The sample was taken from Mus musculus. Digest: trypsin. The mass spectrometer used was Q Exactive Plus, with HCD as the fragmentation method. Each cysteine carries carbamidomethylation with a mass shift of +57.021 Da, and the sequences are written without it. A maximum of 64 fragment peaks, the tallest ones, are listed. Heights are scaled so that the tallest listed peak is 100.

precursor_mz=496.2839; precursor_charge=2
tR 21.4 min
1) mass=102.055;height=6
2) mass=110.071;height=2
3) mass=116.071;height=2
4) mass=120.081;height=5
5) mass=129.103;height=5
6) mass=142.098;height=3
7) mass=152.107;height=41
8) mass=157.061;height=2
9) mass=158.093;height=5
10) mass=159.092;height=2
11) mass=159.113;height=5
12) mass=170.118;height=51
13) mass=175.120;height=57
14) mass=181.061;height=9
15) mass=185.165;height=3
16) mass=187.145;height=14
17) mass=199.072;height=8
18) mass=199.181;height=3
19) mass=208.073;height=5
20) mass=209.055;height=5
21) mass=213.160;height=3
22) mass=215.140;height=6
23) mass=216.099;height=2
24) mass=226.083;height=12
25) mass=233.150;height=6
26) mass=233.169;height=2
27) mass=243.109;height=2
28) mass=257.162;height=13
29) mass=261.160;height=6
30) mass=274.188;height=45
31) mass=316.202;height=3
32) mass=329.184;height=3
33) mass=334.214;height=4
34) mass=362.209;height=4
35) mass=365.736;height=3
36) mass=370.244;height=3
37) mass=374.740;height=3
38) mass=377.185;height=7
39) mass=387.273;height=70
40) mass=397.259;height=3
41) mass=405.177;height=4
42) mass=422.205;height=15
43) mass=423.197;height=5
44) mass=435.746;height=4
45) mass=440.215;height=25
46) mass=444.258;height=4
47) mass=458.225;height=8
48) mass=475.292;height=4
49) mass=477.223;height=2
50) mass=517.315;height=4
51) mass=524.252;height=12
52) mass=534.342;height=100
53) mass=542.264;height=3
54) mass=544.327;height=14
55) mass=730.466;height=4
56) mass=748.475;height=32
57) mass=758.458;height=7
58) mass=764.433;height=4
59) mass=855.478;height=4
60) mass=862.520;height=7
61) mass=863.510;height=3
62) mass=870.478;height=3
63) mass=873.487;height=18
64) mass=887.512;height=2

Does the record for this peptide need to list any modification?
Yes, list hydroxyisobutyrylation on K3.

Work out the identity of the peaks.
y1 175.120
y2 274.188
y3 387.273
y4 534.342
y5 748.475
y5++ 374.740
y6 862.520
b3 458.225
y1-NH3 158.093
y2-NH3 257.162
y3-NH3 370.244
y4-NH3 517.315
b2-H2O 226.083
b3-H2O 440.215
a1 102.055
a2 216.099
IV-CO internal 185.165
IV internal 213.160
FI internal 261.160
NK[hydroxyisobutyryl] internal 329.184
K[hydroxyisobutyryl]F-CO internal 334.214
K[hydroxyisobutyryl]F internal 362.209
K[hydroxyisobutyryl]FI internal 475.292
immonium F 120.081

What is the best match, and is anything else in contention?
ENK[hydroxyisobutyryl]FIVR (90%)

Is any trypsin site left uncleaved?
None were missed.